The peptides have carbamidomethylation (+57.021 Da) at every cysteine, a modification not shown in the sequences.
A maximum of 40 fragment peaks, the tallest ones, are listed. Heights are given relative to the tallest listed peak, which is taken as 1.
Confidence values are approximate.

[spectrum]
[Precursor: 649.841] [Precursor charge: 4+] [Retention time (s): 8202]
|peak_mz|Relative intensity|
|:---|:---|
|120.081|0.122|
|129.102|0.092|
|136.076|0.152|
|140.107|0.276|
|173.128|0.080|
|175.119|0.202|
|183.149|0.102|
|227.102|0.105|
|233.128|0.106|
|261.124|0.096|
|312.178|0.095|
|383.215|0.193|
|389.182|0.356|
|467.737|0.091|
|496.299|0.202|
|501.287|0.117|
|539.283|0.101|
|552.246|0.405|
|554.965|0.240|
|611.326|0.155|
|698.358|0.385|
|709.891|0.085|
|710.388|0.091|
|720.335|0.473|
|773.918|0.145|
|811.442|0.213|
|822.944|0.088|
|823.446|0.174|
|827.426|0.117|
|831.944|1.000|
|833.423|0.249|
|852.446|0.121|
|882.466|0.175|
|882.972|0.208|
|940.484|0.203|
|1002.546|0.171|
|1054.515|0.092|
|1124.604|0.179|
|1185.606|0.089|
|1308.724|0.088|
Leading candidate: PYQYPALTPEQK(prop)K(prop)ELSDIAHR
Estimated probability: 90%
Modified residues: propionylation on K12 and propionylation on K13
Formula: C118H182N30O36
Matched intensity: 80%
Bond coverage: 16 of 20
Source protein: Fructose-bisphosphate aldolase A (ALDOA, P04075)
Position in protein: 2-22
Taxon: Homo sapiens
Precursor neutral mass: 2595.335 Da
Labelled peaks:
175.12 → y1+
312.18 → y2+
383.22 → y3+
496.30 → y4+
611.33 → y5+
698.36 → y6+
811.44 → y7+
940.48 → y8+
1124.60 → y9+
1308.72 → y10+
831.94 → y13++
554.97 → y13+++
882.47 → y14++
261.12 → b2+
389.18 → b3+
552.25 → b4+
720.34 → b6+
833.42 → b7+
709.89 → y11-H2O++
710.39 → y11-NH3++
822.94 → y13-H2O++
233.13 → a2+
227.10 → int(PE)
539.28 → int(PEQK(prop))
852.45 → int(PEQK(prop)K(prop)E)
136.08 → imm(Y)
823.45 → y13-H2O++ 13C
882.97 → y14++ 13C

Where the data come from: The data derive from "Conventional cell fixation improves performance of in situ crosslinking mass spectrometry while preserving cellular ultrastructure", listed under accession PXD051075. Species in the dataset: Escherichia coli and Homo sapiens. Sample details: strain: A549; material: cells; treatment: no fixation; dose: 1 mM labeling reagent; time: 30 min labeling; medium: Ham's F-12K with 10% FBS. Protein cleavage by trypsin. Spectra were acquired by HCD fragmentation; the instrument was Orbitrap Eclipse.